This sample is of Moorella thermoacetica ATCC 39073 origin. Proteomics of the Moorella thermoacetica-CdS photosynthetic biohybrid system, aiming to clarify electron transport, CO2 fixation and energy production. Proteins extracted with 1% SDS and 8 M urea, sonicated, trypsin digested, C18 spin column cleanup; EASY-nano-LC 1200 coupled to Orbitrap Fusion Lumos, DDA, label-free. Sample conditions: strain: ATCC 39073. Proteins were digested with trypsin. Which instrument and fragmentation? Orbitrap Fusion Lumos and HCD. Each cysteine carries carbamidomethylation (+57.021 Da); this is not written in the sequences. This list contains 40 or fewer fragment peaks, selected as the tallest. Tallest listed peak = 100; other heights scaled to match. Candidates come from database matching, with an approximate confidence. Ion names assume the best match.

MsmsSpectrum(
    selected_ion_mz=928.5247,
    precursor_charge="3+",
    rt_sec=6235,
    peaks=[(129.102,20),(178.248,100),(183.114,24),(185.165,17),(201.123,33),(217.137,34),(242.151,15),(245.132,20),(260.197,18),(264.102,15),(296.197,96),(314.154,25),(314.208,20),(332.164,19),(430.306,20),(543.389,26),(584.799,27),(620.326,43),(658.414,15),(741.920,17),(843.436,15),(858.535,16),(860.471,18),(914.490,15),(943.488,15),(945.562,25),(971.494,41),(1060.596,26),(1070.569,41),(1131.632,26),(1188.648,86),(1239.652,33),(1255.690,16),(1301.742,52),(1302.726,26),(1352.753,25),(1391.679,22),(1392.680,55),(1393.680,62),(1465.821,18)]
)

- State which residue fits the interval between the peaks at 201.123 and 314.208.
  The residue matching the gap of 113.085 is leucine or isoleucine (L/I), residue mass 113.084.

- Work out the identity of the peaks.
  m/z 260.20: y2 +LK
m/z 430.31: y4 +AV
m/z 543.39: y5 +L
m/z 658.41: y6 +D
m/z 858.54: y8 +SL
m/z 945.56: y9 +S
m/z 1060.60: y10 +D
m/z 1131.63: y11 +A
m/z 1188.65: y12 +G
m/z 1301.74: y13 +I
m/z 201.12: b2 +VT
m/z 314.21: b3 +I
m/z 1255.69: b12
m/z 741.92: b14++ +QV
m/z 129.10: y1-H2O
m/z 183.11: b2-H2O
m/z 296.20: b3-H2O
m/z 1465.82: b14-NH3
m/z 242.15: internal-IGA

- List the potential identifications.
  VTIVGFDKPLNAQVIGADSSLDLAVLK [99%]